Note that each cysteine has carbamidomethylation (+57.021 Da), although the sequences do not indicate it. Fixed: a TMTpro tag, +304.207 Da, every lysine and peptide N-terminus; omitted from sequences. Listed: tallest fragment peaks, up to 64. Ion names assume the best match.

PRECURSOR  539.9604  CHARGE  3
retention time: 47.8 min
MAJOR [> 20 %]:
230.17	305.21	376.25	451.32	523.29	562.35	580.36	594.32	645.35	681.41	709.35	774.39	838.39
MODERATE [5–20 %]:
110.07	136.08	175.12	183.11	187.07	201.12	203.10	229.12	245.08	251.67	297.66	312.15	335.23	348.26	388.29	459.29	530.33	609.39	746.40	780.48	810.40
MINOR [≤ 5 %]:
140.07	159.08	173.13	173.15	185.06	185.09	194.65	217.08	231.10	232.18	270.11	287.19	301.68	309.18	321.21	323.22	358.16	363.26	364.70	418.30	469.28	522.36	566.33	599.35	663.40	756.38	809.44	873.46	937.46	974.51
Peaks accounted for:
159.08  int. AD-28
173.13  int. VT-28
183.11  int. VT-18
187.07  int. AD
201.12  int. VT
203.10  int. TE-28
217.08  int. DE-28
229.12  int. EV
231.10  int. TE
245.08  int. DE
305.21  intact tag
348.26  a1
376.25  b1
451.32  y1
459.29  b2-64
523.29  b2
530.33  b3-64
562.35  y2-18
566.33  a3
580.36  y2
594.32  b3
645.35  b4-64
663.40  y3-18
681.41  y3
709.35  b4
774.39  b5-64
780.48  y4
810.40  a5
838.39  b5
873.46  b6-64
937.46  b6
974.51  b7-64
Proposed peptide: AM(+15.99)ADEVTEK (99%)
Precursor mass error: +1.1 ppm; Cleavages seen: 8 of 8; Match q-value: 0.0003; Residues the ladder does not order: none

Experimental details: The sample was prepared from Mus musculus. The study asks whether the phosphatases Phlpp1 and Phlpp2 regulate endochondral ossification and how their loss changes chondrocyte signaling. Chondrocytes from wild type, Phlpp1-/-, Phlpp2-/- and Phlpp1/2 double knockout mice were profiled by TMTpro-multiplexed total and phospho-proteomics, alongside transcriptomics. Cleavage enzyme: trypsin. Measured on Orbitrap Fusion Lumos.